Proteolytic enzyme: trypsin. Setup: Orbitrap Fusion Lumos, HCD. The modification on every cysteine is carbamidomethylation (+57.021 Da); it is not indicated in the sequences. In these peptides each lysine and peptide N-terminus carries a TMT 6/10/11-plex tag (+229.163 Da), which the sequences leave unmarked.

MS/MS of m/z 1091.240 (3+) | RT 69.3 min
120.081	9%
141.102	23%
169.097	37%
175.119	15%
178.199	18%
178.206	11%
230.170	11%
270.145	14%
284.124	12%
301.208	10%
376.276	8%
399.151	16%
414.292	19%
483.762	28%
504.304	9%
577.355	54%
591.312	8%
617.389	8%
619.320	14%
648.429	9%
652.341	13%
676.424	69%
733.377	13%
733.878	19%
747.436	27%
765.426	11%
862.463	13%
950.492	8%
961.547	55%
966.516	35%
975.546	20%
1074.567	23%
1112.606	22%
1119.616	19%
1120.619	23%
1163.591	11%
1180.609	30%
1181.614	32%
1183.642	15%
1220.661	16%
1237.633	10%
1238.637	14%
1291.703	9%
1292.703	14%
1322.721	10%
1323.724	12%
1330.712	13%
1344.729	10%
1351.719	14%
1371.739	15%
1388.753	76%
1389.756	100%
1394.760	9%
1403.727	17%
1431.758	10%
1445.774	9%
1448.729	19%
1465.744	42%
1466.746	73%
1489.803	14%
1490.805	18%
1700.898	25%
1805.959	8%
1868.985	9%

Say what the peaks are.
175.12 [y1 +R] | 747.44 [y7] | 862.46 [y8 +D] | 975.55 [y9 +L] | 1112.61 [y10 +H] | 1183.64 [y11 +A] | 1330.71 [y12 +F] | 1431.76 [y13 +T] | 1700.90 [y16 +PAT] | 1868.99 [y18 +PA] | 301.21 [b1 +A] | 414.29 [b2 +I] | 577.36 [b3 +Y] | 676.42 [b4 +V] | 1074.57 [b8] | 1403.73 [b11 +LTD] | 648.43 [a4] | 270.15 [PAT internal] | 284.12 [PAD internal] | 399.15 [PADD internal] | 120.08 [imm. F] | 230.17 [whole tag]

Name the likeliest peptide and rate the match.
AIYVPADDLTDPAPATTFAHLDATTVLSR
Confidence: 99%

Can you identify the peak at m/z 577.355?
m/z 577.355 corresponds to b3, i.e. the first 3 residues (AIY), charge 1+.

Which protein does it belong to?
ATP synthase F(1) complex catalytic subunit beta, mitochondrial (Atp5f1b, P56480), residues 359 to 387.

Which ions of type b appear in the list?
b1, b2, b3, b4, b8 and b11.